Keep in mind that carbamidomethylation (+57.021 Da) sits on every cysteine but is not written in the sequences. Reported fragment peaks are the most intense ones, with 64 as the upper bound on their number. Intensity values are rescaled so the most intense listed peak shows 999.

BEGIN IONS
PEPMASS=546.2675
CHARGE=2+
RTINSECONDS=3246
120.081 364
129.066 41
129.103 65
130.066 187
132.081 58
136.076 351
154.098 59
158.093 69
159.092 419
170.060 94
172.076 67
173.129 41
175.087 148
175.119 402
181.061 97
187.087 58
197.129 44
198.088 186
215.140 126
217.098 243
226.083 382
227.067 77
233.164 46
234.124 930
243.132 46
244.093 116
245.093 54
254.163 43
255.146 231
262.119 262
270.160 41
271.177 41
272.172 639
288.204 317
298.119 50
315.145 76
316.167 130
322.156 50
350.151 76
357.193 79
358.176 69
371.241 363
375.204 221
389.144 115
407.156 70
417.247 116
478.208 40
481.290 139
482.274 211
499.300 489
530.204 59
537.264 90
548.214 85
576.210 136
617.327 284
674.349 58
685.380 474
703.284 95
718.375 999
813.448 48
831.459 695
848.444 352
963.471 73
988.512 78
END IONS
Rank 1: QDYWQVPR
Chance of being right: 99%
Also possible: none found
Mods: none
Calculated monoisotopic mass: 1090.5196 Da
Mass error: +0.8 ppm
Bonds covered: 7 of 7
Protein: Guanylate-binding protein 6 (GBP6, Q6ZN66)
Organism: Homo sapiens
Order not fixed by the main ion series: none
Explained peaks: imm(Y) 136.076, y1-NH3 158.093, imm(W) 159.092, y1 175.119, int(VP) 197.129, b2-H2O 226.083, b2-NH3 227.067, b2 244.093, y2-H2O 254.163, y2-NH3 255.146, y2 272.172, int(WQ) 315.145, int(YW-CO) 322.156, int(YW) 350.151, y3 371.241, b3-H2O 389.144, b3 407.156, int(YWQ) 478.208, y4-H2O 481.290, y4-NH3 482.274, y4 499.300, parent-H2O++ 537.264, b4-NH3 576.210, y5 685.380, b5-H2O 703.284, y6 848.444, y7 963.471

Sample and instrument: organism=Homo sapiens. Method used for fragmentation: HCD.